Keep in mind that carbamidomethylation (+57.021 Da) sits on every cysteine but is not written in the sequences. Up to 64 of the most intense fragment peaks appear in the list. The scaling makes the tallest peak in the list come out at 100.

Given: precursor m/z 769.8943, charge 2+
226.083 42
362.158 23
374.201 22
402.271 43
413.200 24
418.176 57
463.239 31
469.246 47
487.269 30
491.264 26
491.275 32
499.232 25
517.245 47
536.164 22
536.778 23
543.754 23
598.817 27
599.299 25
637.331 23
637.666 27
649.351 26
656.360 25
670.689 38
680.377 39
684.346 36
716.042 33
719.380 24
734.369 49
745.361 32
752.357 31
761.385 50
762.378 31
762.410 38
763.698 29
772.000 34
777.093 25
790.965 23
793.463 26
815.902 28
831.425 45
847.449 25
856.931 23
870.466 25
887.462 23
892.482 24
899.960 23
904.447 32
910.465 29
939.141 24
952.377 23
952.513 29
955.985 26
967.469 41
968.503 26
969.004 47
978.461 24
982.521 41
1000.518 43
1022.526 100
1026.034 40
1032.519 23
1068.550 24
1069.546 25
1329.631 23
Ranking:
#1 TAMNVNDIFMAIAK [0.90]
Elemental formula: C67H111N17O20S2
Monoisotopic mass: 1537.7633 Da
Explained intensity: 19%
Backbone bonds with an ion: 5 of 13
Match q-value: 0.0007
Stretches of unproven order: T1-N4, N6-D7, F9-M10, A11-K14
Peak identities: 402.271 y4 | 680.377 y6 | 793.463 y7 | 1022.526 y9 | 418.176 b4 | 517.245 b5 | 499.232 b5-H2O | 761.385 prec-NH3++

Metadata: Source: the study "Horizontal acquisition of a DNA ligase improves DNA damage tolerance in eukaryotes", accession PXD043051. Source species: Adineta vaga. The sample was digested using trypsin. Mass spectrometer used: timsTOF Pro.